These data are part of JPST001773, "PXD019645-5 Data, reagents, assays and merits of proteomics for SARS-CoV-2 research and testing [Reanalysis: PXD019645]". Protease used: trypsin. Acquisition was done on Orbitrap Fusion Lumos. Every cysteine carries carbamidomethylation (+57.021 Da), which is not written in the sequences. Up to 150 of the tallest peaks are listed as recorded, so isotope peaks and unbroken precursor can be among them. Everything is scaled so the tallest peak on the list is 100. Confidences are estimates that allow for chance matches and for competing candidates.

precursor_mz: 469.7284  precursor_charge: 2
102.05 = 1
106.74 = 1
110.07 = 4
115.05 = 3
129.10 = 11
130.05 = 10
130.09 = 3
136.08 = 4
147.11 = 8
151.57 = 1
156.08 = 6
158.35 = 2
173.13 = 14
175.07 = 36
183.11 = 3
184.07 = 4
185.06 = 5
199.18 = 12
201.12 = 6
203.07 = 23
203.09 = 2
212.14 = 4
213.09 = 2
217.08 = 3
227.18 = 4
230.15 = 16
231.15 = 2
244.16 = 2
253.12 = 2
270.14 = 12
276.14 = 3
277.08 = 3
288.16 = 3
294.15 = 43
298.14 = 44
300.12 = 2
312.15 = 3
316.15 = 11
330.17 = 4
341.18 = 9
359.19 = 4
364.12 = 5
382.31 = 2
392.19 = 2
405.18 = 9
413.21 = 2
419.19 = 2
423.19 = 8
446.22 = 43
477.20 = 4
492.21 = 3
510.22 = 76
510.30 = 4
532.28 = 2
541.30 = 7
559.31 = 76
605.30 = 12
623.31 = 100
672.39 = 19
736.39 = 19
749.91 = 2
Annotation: [(147.11, "y1"), (294.15, "y2"), (423.19, "y3"), (510.22, "y4"), (623.31, "y5"), (312.15, "y5++"), (736.39, "y6"), (203.07, "b2"), (316.15, "b3"), (129.10, "y1-H2O"), (130.09, "y1-NH3"), (230.15, "y2-CH4SO"), (276.14, "y2-H2O"), (359.19, "y3-CH4SO"), (405.18, "y3-H2O"), (446.22, "y4-CH4SO"), (492.21, "y4-H2O"), (559.31, "y5-CH4SO"), (605.30, "y5-H2O"), (672.39, "y6-CH4SO"), (185.06, "b2-H2O"), (298.14, "b3-H2O"), (175.07, "a2"), (288.16, "a3"), (173.13, "int. SI-CO"), (183.11, "int. SI-H2O"), (199.18, "int. IL-CO"), (201.12, "int. SI"), (217.08, "int. SE"), (227.18, "int. IL"), (277.08, "int. EM(+15.99)"), (330.17, "int. LSE"), (364.12, "int. SEM(+15.99)"), (477.20, "int. LSEM(+15.99)"), (102.05, "immonium E"), (231.15, "y2-CH4SO iso1")]
Shortlist: {"DSILSEM(+15.99)K": 0.99}
Modified residues: oxidation on M7
Elemental formula: C38H67N9O16S
Precursor mass error: -0.4 ppm
Matched intensity: 87%
Residues whose order the peaks leave open: D1-S2